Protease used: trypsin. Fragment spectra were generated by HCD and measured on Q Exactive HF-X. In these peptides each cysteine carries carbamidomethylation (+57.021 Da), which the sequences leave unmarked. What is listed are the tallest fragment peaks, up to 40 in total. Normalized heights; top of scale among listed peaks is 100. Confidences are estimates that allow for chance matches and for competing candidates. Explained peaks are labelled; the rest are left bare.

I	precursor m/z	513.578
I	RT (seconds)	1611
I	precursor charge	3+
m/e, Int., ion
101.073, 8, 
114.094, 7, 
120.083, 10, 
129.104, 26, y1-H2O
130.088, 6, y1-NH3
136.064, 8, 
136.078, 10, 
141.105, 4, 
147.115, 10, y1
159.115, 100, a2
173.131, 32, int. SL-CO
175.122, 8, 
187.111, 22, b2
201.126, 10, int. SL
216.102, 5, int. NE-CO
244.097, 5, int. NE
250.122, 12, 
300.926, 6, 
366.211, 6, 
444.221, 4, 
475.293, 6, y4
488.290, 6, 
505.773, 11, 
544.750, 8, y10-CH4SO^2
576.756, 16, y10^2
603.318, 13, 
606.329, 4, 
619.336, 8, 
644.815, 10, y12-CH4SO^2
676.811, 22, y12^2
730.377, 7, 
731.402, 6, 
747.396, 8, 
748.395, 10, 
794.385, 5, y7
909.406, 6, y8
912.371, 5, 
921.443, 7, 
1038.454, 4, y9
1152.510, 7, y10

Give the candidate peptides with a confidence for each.
SVSLNEDGM[Oxidation]DKAEK
Estimated probability: 99%
Not ruled out: none in contention

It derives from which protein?
Protein translocase subunit SecA (secA, A0A2X0R1Y7, Brochothrix thermosphacta), residues 257 to 270.

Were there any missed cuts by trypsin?
Total missed: 1 (after K11).

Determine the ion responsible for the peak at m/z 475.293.
m/z 475.293 is labelled y4, which refers to the last 4 residues (KAEK), charge 1+.

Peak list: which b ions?
b2.